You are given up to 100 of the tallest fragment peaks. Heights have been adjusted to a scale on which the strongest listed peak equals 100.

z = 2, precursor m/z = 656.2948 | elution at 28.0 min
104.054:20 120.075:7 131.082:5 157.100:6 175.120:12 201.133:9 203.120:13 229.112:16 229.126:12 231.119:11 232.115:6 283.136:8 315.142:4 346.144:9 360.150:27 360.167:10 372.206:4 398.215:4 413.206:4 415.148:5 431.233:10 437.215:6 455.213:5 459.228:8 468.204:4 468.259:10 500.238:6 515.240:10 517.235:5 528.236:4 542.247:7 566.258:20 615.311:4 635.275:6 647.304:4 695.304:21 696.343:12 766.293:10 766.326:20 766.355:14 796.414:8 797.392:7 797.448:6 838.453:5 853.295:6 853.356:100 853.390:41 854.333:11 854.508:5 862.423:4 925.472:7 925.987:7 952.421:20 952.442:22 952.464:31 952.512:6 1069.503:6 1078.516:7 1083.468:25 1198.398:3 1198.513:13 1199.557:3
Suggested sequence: LDMVSAEEFDR
Est. probability: 0.99
Other candidates: none found
Modified residues: none; Chemical formula: C55H86N14O21S; Mass error: -4.7 ppm; Intensity explained: 42%; Bonds covered: 9 of 10; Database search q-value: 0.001; Species: Opisthorchis viverrini; Order taken from the database: F9-D10
Ion assignments:
  853.356 y7
  1083.468 y9
  952.442 y8
  695.304 y5
  566.258 y4
  104.054 imm(M)
  766.326 y6
  1198.513 y10
  175.120 y1
  431.233 a4
  346.144 internal DMV
  459.228 b4
  542.247 y9++
  437.215 y3
  647.304 p-H2O++
  468.204 y8-NH3++

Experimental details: The biological source of the sample is Opisthorchis viverrini. Sample conditions: material: 120k extracellular vesicles from adult worm excretory/secretory products; medium: RPMI 1640 with 1% glucose; extract: surface peptides (trypsin shaving). Peptides were generated by digestion with trypsin. The mass spectrometer was TripleTOF 6600.